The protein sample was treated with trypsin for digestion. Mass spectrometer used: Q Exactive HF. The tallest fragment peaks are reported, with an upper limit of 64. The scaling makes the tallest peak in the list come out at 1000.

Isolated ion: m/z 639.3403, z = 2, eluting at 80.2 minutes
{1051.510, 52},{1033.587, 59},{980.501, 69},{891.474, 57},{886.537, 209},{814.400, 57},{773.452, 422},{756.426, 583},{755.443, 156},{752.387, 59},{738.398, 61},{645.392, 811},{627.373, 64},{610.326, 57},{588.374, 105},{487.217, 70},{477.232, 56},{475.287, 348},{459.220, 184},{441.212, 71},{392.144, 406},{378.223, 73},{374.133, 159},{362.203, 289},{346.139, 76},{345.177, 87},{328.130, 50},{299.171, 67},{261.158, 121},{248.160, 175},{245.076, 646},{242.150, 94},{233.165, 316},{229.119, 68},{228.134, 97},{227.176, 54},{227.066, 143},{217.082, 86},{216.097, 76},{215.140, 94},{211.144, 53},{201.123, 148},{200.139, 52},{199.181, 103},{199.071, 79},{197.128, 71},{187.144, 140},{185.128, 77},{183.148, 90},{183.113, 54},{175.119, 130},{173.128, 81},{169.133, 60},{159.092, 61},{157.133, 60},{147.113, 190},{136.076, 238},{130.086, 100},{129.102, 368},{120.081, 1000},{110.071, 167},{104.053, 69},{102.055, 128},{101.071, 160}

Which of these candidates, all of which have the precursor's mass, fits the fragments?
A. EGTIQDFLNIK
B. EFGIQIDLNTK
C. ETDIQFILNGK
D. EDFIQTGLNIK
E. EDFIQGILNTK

Choice E (EDFIQGILNTK). Number of matched b and y ions: 1 for A, 4 for B, 1 for C, 7 for D and 10 for E.

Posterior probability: 99%
Identified fragments:
- 147.11: y1
- 248.16: y2
- 362.20: y3
- 475.29: y4
- 588.37: y5
- 645.39: y6
- 773.45: y7
- 886.54: y8
- 245.08: b2
- 392.14: b3
- 129.10: y1-18
- 130.09: y1-17
- 345.18: y3-17
- 755.44: y7-18
- 756.43: y7-17
- 378.22: y7-18^2
- 227.07: b2-18
- 374.13: b3-18
- 487.22: b4-18
- 102.06: a1
- 217.08: a2
- 199.18: IL-28 internal
- 200.14: LN-28 internal
- 216.10: NT internal
- 227.18: IL internal
- 228.13: LN internal
- 233.17: FI-28 internal
- 242.15: IQ internal
- 261.16: FI internal
- 299.17: IQG internal
- 101.07: imm(Q)
- 120.08: imm(F)